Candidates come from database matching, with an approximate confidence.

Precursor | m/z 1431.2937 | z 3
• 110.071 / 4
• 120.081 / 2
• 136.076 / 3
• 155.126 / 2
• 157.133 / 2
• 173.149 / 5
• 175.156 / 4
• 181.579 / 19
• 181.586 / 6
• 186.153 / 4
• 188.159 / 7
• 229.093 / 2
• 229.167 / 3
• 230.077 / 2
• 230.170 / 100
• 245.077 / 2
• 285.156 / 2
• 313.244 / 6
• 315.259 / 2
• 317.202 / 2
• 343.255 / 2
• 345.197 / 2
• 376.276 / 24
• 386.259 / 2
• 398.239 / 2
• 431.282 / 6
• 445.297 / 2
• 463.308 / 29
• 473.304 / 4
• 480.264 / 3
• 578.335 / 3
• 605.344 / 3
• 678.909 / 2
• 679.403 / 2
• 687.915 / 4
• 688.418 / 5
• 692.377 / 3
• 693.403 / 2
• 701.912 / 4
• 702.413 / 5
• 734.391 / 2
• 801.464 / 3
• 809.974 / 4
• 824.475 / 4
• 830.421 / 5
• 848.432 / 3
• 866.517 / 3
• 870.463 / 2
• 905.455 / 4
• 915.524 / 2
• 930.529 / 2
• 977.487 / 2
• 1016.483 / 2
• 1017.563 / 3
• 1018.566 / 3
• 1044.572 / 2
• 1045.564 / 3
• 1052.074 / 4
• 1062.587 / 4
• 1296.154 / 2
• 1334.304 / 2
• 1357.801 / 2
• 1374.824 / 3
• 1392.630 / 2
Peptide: (tmt)-SRQGTQASK(tmt)PFLSSADNEEDEES(ph)S(ph)FSS(ph)NDSK(tmt)
Conf.: very weak, 10%
Could also be: (tmt)-SRQGTQASK(tmt)PFLSSADNEEDEES(ph)S(ph)FS(ph)SNDSK(tmt) [very weak, 10%]; (tmt)-SRQGTQASK(tmt)PFLSS(ph)ADNEEDEES(ph)SFSS(ph)NDSK(tmt) [very weak, 5%]; (tmt)-SRQGTQASK(tmt)PFLSS(ph)ADNEEDEES(ph)SFS(ph)SNDSK(tmt) [very weak, 5%]; something else [moderate, 70%]
Localization is not certain.
Marked peaks (first sequence):
- imm. F, 120.081
- intact tag, 230.170
- b1, 317.202
- y1, 376.276
- y2-H2O, 445.297
- y2, 463.308
- b2, 473.304
- y3, 578.335
- y4, 692.377
- b9-NH3 2+, 693.403
- b9 2+, 701.912
- b9 2+ isotope, 702.413
- y6-H3PO4, 848.432
- b6-NH3, 870.463
- b13-NH3 2+, 915.524
- a8, 1017.563
- a8 isotope, 1018.566
- b8, 1045.564
- b16-NH3 2+, 1052.074

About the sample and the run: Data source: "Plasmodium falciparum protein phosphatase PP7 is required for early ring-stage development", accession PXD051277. The analysed material came from Plasmodium falciparum 3D7. Recorded for this sample: strain: 3D7 DiCre PP7-HA:loxP; material: schizonts (saponin-lysed parasite pellet); medium: RPMI 1640 with Albumax II in human erythrocytes; extract: SMOAC phosphopeptide enrichment, basic reversed-phase fractionation; tmt channels: vehicle (DMSO) vs rapamycin-induced PP7 disruption, 5 each; fraction: fraction 4. The peptides result from digestion with trypsin. Fragmentation was carried out by HCD, with Orbitrap Eclipse as the instrument.